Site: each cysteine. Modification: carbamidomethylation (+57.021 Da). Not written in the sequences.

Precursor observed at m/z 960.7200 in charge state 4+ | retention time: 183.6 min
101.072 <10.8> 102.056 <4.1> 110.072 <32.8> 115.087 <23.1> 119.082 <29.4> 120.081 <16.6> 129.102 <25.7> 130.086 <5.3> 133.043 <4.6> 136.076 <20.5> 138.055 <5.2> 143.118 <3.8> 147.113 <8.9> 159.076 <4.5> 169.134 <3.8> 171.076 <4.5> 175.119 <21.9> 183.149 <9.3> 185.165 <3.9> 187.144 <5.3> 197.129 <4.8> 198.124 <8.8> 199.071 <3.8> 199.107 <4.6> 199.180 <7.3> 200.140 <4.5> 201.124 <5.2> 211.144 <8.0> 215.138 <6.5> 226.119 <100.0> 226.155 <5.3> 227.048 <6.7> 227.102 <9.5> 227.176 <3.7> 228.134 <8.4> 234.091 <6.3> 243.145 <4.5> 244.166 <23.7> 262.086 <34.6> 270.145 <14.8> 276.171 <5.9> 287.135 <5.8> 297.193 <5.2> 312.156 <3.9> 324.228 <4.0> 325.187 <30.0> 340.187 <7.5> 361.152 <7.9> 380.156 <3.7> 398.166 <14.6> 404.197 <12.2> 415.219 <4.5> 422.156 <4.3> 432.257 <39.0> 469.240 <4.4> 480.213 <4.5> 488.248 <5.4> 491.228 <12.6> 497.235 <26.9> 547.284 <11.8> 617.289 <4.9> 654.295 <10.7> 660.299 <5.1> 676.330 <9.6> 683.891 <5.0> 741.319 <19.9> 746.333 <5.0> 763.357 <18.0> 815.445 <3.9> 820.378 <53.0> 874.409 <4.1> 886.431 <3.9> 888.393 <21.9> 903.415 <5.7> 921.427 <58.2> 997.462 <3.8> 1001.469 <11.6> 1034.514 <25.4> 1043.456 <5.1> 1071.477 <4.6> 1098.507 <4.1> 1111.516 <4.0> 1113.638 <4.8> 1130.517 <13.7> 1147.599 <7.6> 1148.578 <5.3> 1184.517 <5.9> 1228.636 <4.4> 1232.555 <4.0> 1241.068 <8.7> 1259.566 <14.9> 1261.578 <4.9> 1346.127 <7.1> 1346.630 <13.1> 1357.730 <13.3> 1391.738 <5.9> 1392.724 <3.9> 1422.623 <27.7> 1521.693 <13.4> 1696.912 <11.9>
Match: QLREKYGDKM(ox)LRMQKGDPQVYEELFSYSCPK
Reliability: weak
Not ruled out: QLREKYGDKMLRM(ox)QKGDPQVYEELFSYSCPK [weak]
The site of the modification is ambiguous.
Protein: Eukaryotic translation initiation factor 3 subunit L (EIF3L, Q9Y262) | Observed mass: 3838.851 Da
Assigned peaks for the leading candidate: 147.113 [y1]; 244.166 [y2]; 404.197 [y3]; 491.228 [y4]; 654.295 [y5]; 741.319 [y6]; 888.393 [y7]; 1001.469 [y8]; 1130.517 [y9]; 1259.566 [y10]; 1422.623 [y11]; 1521.693 [y12]; 129.102 [y1-H2O]; 130.086 [y1-NH3]; 226.155 [y2-H2O]; 101.072 [a1]; 325.187 [internal PQV]; 398.166 [internal GDPQ]; 422.156 [internal YEE]; 488.248 [internal PQVY]; 617.289 [internal PQVYE]; 746.333 [internal PQVYEE]; 102.056 [E immonium]; 120.081 [F immonium]; 133.043 [C(cam) immonium]; 136.076 [Y immonium]

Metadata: Species: Homo sapiens. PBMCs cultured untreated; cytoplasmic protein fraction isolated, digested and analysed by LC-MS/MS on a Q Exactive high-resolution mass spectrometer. Sample conditions: material: peripheral blood mononuclear cells; treatment: untreated control; extract: cytoplasmic proteins; method: LC-MS/MS, Q Exactive. Fragmentation by HCD.